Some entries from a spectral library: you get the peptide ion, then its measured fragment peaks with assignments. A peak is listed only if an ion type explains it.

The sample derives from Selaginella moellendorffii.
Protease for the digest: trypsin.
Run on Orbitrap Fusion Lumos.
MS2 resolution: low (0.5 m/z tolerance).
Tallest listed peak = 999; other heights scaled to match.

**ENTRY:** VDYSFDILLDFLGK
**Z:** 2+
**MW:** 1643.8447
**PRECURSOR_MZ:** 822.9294
mz	Rel. Int.	annotation
464.4	152	y4
579.5	480	y5
580.5	101	y5 isotope
612.4	72	b5
692.6	565	y6
693.6	135	y6 isotope
716.2	347	y12++
727.4	117	b6
805.6	999	y7
806.6	209	y7 isotope
840.6	225	b7
918.8	215	y8
919.8	81	y8 isotope
935.6	158	b8-H2O
953.6	319	b8
954.7	89	b8 isotope
1033.8	703	y9
1034.9	340	y9 isotope
1048.8	91	b9-H2O
1066.8	426	b9
1067.8	143	b9 isotope
1180.9	417	y10
1181.9	312	y10 isotope
1268.0	336	y11
1268.9	120	y11 isotope
1329.0	115	b11
1423.9	65	b12-H2O
1431.0	146	y12
1442.0	234	b12
1443.1	82	b12 isotope
Posterior probability: 99%

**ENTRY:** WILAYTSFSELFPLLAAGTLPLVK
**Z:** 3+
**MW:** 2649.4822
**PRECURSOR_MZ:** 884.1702
mz	Rel. Int.	annotation
456.5	340	y4
457.5	98	y4 isotope
569.7	78	y5
670.7	94	y6
727.7	389	y7
728.7	98	y7 isotope
748.5	54	b6
782.8	66	y15-H2O++
798.7	162	y8
799.7	105	y8 isotope
835.4	94	y16++ or b14++
869.9	163	y9
870.8	70	y9 isotope
892.0	121	b15++
927.4	342	b16++
963.0	266	b17++
991.4	103	b18++
1089.5	999	b20-H2O++
1098.6	113	b20++
1176.3	58	y22++
1193.0	66	y12
1253.1	88	b23++
1312.0	91	b11
1459.0	165	b12
1460.0	135	b12 isotope
Posterior probability: 99%

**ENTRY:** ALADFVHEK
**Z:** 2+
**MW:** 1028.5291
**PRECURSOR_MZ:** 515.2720
mz	Rel. Int.	annotation
258.2	34	y2-H2O
276.2	42	y2
371.3	135	b4
413.4	130	y3
414.4	45	y3 isotope
423.4	457	y7++
480.2	305	y8++
506.1	711	prec-H2O++
617.5	146	b6
659.5	190	y5
660.5	66	y5 isotope
754.5	115	b7
755.5	52	b7 isotope
774.6	312	y6
775.5	134	y6 isotope
827.6	32	y7-H2O
845.6	999	y7
846.6	432	y7 isotope
883.7	61	b8
Posterior probability: 99%